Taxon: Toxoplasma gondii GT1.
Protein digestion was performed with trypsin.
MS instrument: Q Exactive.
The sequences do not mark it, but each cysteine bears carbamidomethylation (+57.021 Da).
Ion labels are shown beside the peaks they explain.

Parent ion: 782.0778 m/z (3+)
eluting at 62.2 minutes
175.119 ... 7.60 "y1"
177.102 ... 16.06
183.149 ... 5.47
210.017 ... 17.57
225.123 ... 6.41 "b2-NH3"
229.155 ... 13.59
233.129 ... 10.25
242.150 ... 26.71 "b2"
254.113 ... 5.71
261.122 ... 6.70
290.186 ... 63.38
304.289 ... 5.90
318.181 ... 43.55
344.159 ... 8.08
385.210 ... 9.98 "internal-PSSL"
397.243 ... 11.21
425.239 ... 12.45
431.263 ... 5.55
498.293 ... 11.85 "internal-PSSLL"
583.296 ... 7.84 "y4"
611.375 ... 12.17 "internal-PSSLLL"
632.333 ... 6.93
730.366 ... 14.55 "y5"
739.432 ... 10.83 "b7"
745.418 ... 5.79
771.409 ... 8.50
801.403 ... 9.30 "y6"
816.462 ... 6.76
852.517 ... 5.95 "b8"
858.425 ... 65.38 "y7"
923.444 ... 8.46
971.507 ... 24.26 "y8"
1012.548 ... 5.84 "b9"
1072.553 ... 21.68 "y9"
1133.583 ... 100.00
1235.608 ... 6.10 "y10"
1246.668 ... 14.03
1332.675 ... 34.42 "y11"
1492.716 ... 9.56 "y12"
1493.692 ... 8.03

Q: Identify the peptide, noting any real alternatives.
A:
* LQPSSLLLCPYTLGAFNFFR (0.99)

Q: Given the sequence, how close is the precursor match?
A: By calculation the m/z is 782.0768, which means an error of +1.3 ppm.

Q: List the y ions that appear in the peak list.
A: y1, y4, y5, y6, y7, y8, y9, y10, y11 and y12.

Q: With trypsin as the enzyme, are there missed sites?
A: None present.